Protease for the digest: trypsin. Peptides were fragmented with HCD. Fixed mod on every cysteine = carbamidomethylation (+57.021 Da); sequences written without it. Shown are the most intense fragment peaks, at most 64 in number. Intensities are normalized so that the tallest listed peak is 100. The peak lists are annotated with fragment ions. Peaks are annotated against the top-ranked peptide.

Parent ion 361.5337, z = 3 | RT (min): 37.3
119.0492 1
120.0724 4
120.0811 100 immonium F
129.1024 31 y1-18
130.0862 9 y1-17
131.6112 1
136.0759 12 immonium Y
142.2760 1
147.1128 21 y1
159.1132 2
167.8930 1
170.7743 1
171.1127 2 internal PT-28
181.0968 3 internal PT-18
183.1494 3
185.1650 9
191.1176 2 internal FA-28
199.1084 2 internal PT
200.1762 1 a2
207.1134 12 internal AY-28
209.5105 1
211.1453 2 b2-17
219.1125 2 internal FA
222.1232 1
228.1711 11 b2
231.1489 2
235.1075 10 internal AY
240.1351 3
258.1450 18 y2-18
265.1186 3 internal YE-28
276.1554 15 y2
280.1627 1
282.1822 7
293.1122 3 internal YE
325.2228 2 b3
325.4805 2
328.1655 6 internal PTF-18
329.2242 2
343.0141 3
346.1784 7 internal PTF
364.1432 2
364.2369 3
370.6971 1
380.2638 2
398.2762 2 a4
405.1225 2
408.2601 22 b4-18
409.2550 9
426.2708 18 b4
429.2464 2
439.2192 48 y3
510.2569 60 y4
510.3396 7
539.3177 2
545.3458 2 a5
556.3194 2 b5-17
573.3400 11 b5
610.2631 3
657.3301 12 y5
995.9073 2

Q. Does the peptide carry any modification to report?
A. No, none.

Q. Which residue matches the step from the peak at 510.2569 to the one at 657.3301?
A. The gap comes to 147.0732. The residue that fits is phenylalanine (F), residue mass 147.0684.

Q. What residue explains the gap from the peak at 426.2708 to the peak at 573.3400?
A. Here the gap is 147.0692, a match for phenylalanine (F) with its residue mass of 147.0684.

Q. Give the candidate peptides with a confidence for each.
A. KVPTFAYEK - almost certain

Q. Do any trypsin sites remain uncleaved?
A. Count: 1. Location: after K1.

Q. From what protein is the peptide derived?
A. Fer3-like protein (FERD3L, Q96RJ6), residues 127 to 135.